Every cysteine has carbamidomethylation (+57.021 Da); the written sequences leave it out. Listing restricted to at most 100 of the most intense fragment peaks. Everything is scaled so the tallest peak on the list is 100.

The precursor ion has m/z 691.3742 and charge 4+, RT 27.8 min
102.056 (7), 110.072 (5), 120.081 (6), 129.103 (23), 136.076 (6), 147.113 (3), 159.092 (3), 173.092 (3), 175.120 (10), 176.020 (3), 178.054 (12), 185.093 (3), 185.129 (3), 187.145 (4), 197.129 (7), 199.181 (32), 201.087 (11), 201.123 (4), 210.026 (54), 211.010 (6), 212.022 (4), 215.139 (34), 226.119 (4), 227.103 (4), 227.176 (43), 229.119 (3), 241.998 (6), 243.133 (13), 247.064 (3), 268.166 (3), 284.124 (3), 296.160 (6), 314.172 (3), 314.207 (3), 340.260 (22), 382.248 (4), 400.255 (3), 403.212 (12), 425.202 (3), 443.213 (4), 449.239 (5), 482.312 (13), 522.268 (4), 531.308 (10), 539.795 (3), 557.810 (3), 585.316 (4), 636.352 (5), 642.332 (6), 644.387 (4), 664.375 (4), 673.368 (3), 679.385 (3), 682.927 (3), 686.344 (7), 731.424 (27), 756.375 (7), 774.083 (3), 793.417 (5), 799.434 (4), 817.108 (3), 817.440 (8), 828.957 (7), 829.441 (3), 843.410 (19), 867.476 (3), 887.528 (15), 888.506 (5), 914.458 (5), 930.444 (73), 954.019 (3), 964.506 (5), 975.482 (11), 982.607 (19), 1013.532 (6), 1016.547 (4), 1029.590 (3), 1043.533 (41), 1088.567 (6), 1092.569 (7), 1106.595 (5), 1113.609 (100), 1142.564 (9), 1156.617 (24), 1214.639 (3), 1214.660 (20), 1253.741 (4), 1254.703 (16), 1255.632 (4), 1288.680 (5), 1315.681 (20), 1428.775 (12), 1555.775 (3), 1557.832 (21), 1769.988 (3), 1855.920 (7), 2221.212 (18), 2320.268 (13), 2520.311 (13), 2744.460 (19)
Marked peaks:
a1 102.056
H immonium 110.072
y1 175.120
a2 215.139
b2 243.133
int(PEG) 284.124
b3-H2O 296.160
b3 314.172
y3 403.212
b4-H2O 425.202
b4 443.213
y4 531.308
y17³⁺ 636.352
y5 644.387
y6 731.424
y21³⁺ 774.083
y22³⁺ 817.108
y15²⁺ 828.957
y8 887.528
y17²⁺ 954.019
b9-H2O 975.482
y9 1016.547
b10-H2O 1088.567
b10 1106.595
y10 1113.609
y11 1214.660
y12 1315.681
y13 1428.775
y14 1557.832
y16 1769.988
y20 2221.212
y21 2320.268
y23 2520.311
Best hit: ELAEVADKHLVEITTPEGVSIKPMR
Probability: 0.99
Formula: C121H204N32O39S
Error: -0.3 ppm
Matched intensity: 39%
Cleavages seen: 19 of 24
Observed mass: 2761.468 Da

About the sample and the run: Sample origin: Acanthamoeba castellanii str. Neff. Conditions of this sample: strain: Neff; material: purified mature cyst walls. For digestion, trypsin was used.